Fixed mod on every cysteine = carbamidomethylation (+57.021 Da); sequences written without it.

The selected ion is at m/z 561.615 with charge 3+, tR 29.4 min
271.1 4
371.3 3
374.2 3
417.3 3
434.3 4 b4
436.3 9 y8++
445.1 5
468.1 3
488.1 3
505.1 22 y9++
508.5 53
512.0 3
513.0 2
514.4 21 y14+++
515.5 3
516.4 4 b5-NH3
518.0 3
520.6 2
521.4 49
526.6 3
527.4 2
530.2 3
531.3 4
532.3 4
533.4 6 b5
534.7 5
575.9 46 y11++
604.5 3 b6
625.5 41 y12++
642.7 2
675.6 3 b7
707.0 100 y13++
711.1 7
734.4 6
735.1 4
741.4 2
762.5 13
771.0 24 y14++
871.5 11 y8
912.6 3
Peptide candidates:
1. AAQYVAAHPGE[Methyl]VCPAK, probability 0.35

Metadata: Digest: trypsin. The fragment scans are low resolution (about ±0.5 m/z).